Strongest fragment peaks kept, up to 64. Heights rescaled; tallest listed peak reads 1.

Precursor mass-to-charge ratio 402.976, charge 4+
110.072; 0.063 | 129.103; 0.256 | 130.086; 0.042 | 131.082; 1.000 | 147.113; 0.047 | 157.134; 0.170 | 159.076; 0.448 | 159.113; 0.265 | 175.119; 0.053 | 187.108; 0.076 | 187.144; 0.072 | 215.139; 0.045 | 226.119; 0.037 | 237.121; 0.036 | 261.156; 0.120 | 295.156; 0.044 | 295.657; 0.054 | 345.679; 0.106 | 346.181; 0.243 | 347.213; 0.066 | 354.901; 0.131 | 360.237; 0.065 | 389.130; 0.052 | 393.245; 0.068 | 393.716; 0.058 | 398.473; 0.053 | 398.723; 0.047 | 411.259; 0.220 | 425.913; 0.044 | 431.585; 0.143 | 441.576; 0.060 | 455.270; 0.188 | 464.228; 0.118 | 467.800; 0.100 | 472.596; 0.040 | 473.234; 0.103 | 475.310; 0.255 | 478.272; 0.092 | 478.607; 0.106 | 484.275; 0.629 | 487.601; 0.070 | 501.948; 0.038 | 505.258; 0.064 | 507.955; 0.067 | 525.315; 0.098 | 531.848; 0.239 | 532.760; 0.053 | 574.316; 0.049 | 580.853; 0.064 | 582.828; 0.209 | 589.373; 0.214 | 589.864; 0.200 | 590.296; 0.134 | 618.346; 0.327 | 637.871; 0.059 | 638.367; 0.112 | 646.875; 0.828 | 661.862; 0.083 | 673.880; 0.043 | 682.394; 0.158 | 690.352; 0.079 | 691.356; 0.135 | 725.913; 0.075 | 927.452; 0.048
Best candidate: SASADDIKKAYRRK (99%)
Formula: C68H117N23O22
Monoisotopic mass: 1607.8744 Da
Share of listed intensity explained: 57%
From protein: DnaJ homolog subfamily B member 2 (DNAJB2, P25686)
Residues: 13-26
Taxon: Homo sapiens
Order not fixed by the main ion series: A10-R13
What each peak is:
- 131.082: a2
- 646.875: y10^2+
- 484.275: y12^3+
- 159.076: b2
- 129.103: y1-H2O
- 475.310: y7^2+
- 531.848: y8^2+
- 411.259: y6^2+
- 455.270: y11^3+
- 682.394: y11^2+
- 431.585: y10^3+
- 354.901: y8^3+
- 638.367: y10-NH3^2+
- 725.913: y12^2+
- 393.245: y9^3+
- 507.955: y13^3+
- 347.213: y5^2+
- 580.853: y9-NH3^2+
- 637.871: y10-H2O^2+
- 398.473: p-H2O^4+
- 389.130: internal SADD
- 147.113: y1
- 398.723: p-NH3^4+
- 673.880: y11-NH3^2+
- 130.086: y1-NH3

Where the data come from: This one is from Homo sapiens. The enzyme used for digestion was trypsin. Note that fragmentation was by HCD.